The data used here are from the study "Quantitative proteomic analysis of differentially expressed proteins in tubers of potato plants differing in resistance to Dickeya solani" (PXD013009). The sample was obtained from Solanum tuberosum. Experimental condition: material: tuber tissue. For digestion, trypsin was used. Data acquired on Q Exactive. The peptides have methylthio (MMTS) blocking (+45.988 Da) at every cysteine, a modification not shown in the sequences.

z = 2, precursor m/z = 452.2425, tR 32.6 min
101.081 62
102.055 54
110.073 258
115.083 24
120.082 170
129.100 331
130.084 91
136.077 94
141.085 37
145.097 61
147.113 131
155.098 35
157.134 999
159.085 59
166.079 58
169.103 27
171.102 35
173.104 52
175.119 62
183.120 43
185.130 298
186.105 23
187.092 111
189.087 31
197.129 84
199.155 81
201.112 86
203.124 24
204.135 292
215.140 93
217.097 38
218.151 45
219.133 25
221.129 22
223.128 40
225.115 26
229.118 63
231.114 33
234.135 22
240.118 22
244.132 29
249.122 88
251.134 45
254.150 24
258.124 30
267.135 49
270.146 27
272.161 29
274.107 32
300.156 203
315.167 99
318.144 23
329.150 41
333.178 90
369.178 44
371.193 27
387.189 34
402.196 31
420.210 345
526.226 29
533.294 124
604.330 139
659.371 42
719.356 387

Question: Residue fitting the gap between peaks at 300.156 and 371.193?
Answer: Gap 71.037: alanine (A), residue mass 71.037.

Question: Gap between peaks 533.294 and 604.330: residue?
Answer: The spacing comes out at 71.036. That corresponds to alanine (A), residue mass 71.037.

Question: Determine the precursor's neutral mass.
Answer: That works out to 902.470 Da: (m/z − 1.00728) × 2.

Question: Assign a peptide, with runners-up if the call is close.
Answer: ALDAISEGK, 0.99

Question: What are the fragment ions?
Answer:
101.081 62 ?
102.055 54 immonium E
110.073 258 ?
115.083 24 ?
120.082 170 ?
129.100 331 ?
130.084 91 y1-NH3
136.077 94 ?
141.085 37 ?
145.097 61 ?
147.113 131 y1
155.098 35 ?
157.134 999 a2
159.085 59 ?
166.079 58 ?
169.103 27 ?
171.102 35 ?
173.104 52 ?
175.119 62 ?
183.120 43 ?
185.130 298 b2
186.105 23 ?
187.092 111 ?
189.087 31 ?
197.129 84 ?
199.155 81 ?
201.112 86 ?
203.124 24 ?
204.135 292 y2
215.140 93 ?
217.097 38 ?
218.151 45 ?
219.133 25 ?
221.129 22 ?
223.128 40 ?
225.115 26 ?
229.118 63 LD internal
231.114 33 ?
234.135 22 ?
240.118 22 ?
244.132 29 ?
249.122 88 ?
251.134 45 ?
254.150 24 ?
258.124 30 ?
267.135 49 ?
270.146 27 ?
272.161 29 a3
274.107 32 ?
300.156 203 b3
315.167 99 y3-H2O
318.144 23 ?
329.150 41 ?
333.178 90 y3
369.178 44 ?
371.193 27 b4
387.189 34 DAIS internal
402.196 31 y4-H2O
420.210 345 y4
526.226 29 ?
533.294 124 y5
604.330 139 y6
659.371 42 ?
719.356 387 y7

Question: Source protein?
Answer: Thioredoxin domain-containing protein (KY290_019054, A0ABQ7VHR8), residues 109 to 117 (not unique: other genes encoding it, 1).